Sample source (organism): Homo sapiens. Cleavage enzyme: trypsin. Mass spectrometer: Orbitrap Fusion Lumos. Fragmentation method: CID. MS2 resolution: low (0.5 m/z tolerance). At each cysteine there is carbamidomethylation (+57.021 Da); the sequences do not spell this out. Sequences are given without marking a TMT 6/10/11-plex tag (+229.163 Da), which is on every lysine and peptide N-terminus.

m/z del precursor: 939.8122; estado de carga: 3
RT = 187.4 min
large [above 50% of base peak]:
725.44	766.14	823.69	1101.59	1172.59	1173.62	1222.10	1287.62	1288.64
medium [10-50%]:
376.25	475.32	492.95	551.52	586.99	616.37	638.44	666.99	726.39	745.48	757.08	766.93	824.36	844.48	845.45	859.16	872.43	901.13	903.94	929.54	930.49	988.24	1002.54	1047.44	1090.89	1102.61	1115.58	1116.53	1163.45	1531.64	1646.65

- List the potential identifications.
  CLLEVTGVADPTGCGEGFSYVK [0.99]

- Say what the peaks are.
  y1	376.25
y2	475.32
b8^2	551.52
b9^2	586.99
b3	616.37
y3	638.44
y10^2	666.99
y4	725.44
y4 isotope	726.39
b4	745.48
y12-18^2	757.08
y12^2	766.14
y13^2	823.69
b5	844.48
y14^2	859.16
y5	872.43
y6	929.54
y6 isotope	930.49
b7	1002.54
b18^2	1047.44
b19^2	1090.89
b8 or y19^2	1101.59
y8	1115.58
y8 isotope	1116.53
b10	1287.62
b10 isotope	1288.64